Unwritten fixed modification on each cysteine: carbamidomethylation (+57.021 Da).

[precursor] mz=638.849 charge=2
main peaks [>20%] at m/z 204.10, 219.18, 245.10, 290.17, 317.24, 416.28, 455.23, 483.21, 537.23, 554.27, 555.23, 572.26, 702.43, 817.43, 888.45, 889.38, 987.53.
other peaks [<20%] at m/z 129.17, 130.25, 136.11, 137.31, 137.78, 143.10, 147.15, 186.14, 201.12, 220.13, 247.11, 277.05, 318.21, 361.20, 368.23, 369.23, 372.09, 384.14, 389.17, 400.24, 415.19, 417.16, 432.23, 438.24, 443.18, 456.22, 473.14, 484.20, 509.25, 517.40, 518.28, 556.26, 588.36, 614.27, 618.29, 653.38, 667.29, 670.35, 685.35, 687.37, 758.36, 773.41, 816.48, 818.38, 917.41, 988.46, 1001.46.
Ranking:
1) AAFVADNATVIGK | 99%
Theoretical neutral mass: 1275.6823 Da; Intensity explained: 48%; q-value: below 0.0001; Protein: Transferase hexapeptide repeat (Tery_4486, Q10WA2); Protein positions: 16-28; Neutral mass: 1275.683 Da; Order not shown by the fragments: none
Assignments: 129.17 y1-H2O, 143.10 b2, 147.15 y1, 186.14 y2-H2O, 204.10 y2, 290.17 b3, 317.24 y3, 361.20 a4, 389.17 b4, 416.28 y4, 417.16 y4+i, 432.23 a5, 517.40 y5, 588.36 y6, 685.35 y7-NH3, 702.43 y7, 817.43 y8, 818.38 y8+i, 888.45 y9, 889.38 y9+i, 987.53 y10, 988.46 y10+i

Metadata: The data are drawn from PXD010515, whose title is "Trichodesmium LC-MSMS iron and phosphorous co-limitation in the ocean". Sample from Trichodesmium erythraeum IMS101. Sample details: strain: IMS101. Proteins were proteolysed with trypsin. Measurements were performed with Orbitrap Fusion as the instrument. Low-resolution MS/MS; allow 0.5 m/z on fragment masses.